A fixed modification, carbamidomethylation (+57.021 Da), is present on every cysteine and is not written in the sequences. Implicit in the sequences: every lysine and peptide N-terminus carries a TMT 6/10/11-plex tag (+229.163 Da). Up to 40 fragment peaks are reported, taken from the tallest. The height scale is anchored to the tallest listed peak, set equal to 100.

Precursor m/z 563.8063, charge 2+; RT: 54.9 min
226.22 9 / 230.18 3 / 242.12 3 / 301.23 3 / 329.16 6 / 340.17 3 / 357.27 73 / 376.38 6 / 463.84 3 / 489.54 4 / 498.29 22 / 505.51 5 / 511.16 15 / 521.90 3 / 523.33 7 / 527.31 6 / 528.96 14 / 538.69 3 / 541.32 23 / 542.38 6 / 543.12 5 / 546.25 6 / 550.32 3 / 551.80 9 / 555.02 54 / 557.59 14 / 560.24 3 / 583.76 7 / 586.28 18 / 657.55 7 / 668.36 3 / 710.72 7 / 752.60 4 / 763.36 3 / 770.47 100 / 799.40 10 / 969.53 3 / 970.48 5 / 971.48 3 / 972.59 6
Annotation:
242.12,y2-H2O
301.23,b1
340.17,y3-NH3
357.27,y3
523.33,y5-H2O
541.32,y5
542.38,y5 13C
555.02,p-H2O++
586.28,b4
770.47,b6
Candidates, best first: {"ANGNPSPQL": "90%"}
Cleavages seen: 3 of 8 | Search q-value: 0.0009 | Neutral mass: 1125.598 Da

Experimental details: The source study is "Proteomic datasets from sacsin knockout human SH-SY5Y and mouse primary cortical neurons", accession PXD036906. Material from Mus musculus was analysed. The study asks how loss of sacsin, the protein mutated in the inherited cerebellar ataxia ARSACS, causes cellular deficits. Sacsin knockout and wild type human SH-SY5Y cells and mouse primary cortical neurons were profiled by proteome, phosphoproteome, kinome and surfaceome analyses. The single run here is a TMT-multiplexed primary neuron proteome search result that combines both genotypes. Proteins were digested with trypsin. These are CID spectra. Expect fragment mass errors of up to 0.5 m/z.